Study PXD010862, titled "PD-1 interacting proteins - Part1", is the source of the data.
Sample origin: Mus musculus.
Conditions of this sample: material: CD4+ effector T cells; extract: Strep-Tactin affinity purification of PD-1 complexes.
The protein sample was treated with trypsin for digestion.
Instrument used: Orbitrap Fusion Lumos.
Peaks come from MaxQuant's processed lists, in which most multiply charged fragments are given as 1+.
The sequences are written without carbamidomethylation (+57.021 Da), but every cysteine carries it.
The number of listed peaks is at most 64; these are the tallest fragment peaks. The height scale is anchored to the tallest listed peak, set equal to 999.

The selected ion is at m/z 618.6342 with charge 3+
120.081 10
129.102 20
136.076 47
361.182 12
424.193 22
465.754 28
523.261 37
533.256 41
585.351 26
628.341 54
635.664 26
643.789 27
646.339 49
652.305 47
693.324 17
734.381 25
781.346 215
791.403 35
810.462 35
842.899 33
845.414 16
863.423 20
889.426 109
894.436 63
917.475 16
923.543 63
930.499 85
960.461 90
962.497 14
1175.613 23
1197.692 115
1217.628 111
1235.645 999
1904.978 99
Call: HSQAVEELADQLEQT[Formyl]K
Conf.: 0.85
Other contenders: another sequence or form (prob. 0.15)
Mods: formylation on T15 | Chemical formula: C77H124N22O31 | Share of listed intensity explained: 26% | Cleavages seen: 8 of 15 | Neutral mass: 1852.881 Da | Order not shown by the fragments: H1-A4, D10-Q11, E13-K16
Peak identities:
b7	781.346
y7	889.426
y8	960.461
b8	894.436
y5	646.339
b6	652.305
y4	533.256
b5	523.261
b4	424.193
y1-H2O	129.102